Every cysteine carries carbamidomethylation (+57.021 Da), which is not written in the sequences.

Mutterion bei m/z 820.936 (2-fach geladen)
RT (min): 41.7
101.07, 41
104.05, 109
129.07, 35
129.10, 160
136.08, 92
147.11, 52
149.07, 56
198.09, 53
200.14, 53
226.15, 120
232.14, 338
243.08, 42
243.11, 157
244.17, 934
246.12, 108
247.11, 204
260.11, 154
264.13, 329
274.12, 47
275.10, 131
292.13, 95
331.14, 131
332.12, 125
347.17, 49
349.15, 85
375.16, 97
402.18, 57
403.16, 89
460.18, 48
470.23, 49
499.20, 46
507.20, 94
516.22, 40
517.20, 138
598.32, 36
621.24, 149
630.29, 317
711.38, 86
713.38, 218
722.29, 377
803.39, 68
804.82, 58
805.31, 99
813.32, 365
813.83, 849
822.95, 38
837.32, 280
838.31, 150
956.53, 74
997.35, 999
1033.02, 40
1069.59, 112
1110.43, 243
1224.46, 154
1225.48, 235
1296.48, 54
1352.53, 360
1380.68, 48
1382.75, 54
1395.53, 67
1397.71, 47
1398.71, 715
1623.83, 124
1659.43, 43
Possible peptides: {"MQAELLNKPEKDPK": "90%"}
Formula: C71H121N19O23S | Share of listed intensity explained: 20% | Backbone bonds with an ion: 6 of 13 | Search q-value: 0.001 | Precursor neutral mass: 1639.857 Da
Ion assignments: 101.07 [imm Q], 104.05 [imm M], 129.10 [y1-H2O], 147.11 [y1], 226.15 [y2-H2O], 243.08 [b2-NH3], 244.17 [y2], 260.11 [b2], 331.14 [b3], 460.18 [b4], 598.32 [y5-H2O], 713.38 [y6], 1380.68 [b12-NH3], 1397.71 [b12]

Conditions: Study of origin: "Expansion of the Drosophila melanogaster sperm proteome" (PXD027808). This one is from Drosophila melanogaster. Experimental condition: strain: w1118; material: sperm from seminal vesicles; time: 7 days old; medium: cornmeal medium. Cleaved with trypsin. Instrument = Q Exactive.